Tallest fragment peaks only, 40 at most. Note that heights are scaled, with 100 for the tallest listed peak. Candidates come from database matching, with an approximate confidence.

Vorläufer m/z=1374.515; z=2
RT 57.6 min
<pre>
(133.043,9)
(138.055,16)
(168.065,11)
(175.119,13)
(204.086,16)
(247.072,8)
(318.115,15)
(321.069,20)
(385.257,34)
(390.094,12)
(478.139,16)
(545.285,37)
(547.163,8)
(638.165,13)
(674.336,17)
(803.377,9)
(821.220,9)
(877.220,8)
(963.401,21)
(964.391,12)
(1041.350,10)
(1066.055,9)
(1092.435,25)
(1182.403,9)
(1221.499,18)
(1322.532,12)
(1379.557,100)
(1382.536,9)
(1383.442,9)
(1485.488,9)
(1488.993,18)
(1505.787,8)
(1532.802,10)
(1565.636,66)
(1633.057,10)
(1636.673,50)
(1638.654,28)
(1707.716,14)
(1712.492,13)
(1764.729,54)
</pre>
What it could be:
  MDAC(cam)C(cam)C(cam)SVGAAWGTEEC(cam)EEC(cam)PLR, probability 0.99
Modified residues: carbamidomethylation on C4, carbamidomethylation on C5, carbamidomethylation on C6, carbamidomethylation on C17 and carbamidomethylation on C20
Formula: C107H166N32O41S6
Calculated mass: 2747.0213 Da
Backbone bonds with an ion: 18 of 22
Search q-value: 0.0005
Stretches of unproven order: M1-D2, C6-V8, P21-L22
Peak annotations: {"y11": 1379.557, "y12": 1565.636, "y15": 1764.729, "y13": 1636.673, "y4": 545.285, "y3": 385.257, "y8": 1092.435, "y7": 963.401, "int(C(cam)C(cam))": 321.069, "y9": 1221.499, "y5": 674.336, "b4": 478.139, "b3": 318.115, "y14": 1707.716, "y1": 175.119, "b5": 638.165, "y10": 1322.532, "C(cam) immonium": 133.043, "y6": 803.377, "b2": 247.072}

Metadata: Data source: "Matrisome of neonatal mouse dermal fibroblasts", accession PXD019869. The sample analysed here came from Mus musculus. Sample details: material: extracellular matrix deposited by neonatal dermal fibroblasts; genotype: wild type; extract: decellularized matrix, urea solubilized, deglycosylated, Lys-C/trypsin digest. Proteolysis was carried out with trypsin. The instrument was LTQ Orbitrap Velos.